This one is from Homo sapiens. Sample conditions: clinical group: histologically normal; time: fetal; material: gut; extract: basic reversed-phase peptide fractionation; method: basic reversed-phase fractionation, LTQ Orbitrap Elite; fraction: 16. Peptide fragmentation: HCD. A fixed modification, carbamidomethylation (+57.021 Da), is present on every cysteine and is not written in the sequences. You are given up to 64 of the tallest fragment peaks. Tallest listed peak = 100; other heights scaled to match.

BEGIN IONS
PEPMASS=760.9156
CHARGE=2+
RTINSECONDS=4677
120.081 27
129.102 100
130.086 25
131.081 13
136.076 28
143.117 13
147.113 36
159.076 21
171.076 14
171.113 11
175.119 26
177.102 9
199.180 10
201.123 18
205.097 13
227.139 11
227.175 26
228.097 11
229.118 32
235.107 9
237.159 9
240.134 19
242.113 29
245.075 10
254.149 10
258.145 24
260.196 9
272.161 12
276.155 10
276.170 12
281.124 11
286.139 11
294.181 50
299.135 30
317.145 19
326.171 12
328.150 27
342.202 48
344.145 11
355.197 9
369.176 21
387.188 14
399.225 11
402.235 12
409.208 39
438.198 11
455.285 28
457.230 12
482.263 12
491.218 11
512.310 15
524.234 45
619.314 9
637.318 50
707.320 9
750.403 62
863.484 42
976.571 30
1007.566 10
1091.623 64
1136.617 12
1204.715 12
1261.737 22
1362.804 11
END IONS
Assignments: 147.113 y1, 294.181 y2, 409.208 y3, 524.234 y4, 637.318 y5, 750.403 y6, 863.484 y7, 976.571 y8, 159.076 b2, 317.145 b4, 129.102 y1-H2O, 130.086 y1-NH3, 276.170 y2-H2O, 619.314 y5-H2O, 242.113 b3-H2O, 299.135 b4-H2O, 131.081 a2, 254.149 internal-TGI-H2O, 272.161 internal-TGI, 286.139 internal-GID, 342.202 internal-IDL, 344.145 internal-LDD, 387.188 internal-TGID, 399.225 internal-GIDL, 455.285 internal-IDLL, 457.230 internal-LLDD, 120.081 F immonium
Suggested sequence: ASTGIDLLLLDDFK (confident)
Calculated mass: 1519.8134 Da
Explained intensity: 57%
Cleavages seen: 10 of 13
Taxon: Homo sapiens
Neutral mass: 1519.817 Da
Order not fixed by the main ion series: A1-S2, T3-G4, I5-D6